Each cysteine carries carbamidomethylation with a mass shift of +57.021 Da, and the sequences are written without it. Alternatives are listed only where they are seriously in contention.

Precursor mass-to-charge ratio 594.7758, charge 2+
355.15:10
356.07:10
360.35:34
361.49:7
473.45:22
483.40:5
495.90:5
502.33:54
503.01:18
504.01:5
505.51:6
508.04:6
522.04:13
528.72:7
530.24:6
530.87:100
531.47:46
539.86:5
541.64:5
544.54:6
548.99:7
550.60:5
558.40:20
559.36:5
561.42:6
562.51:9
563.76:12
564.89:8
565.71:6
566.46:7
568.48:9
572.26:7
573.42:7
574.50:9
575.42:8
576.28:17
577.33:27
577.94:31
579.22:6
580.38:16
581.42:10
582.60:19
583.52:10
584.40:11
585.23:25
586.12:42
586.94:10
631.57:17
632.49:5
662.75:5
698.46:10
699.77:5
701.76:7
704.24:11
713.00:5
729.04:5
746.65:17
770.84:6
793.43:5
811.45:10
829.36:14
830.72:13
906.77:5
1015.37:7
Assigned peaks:
360.35	y3 +GQR
473.45	y4 +L
544.54	y5 +A
631.57	y6 +S
746.65	y7 +D
502.33	y9++ +PC
530.87	y10++ +G
566.46	y11++ +A
558.40	b6
829.36	b9 +SAL
698.46	b8-H2O
811.45	b9-H2O
586.12	prec-H2O++
361.49	y3 isotope
559.36	b6 isotope
632.49	y6 isotope
First choice: GAGPCDSALGQR
Match probability: 99%
Modifications: only the fixed ones
Molecular formula: C46H77N17O18S
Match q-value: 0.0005
Protein match: MIF4G domain-containing protein (Tb08.4A8.520, Q57UX0)
Protein positions: 334-345
Precursor neutral mass: 1187.537 Da

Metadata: Sample: Trypanosoma brucei. Sample conditions: material: bloodstream-form cells, affinity-purified protein complexes; extract: tandem affinity purification eluate. Proteolysis was carried out with trypsin. Instrument and fragmentation method: LTQ Orbitrap, CID. Fragment masses are of low resolution, good to about 0.5 m/z.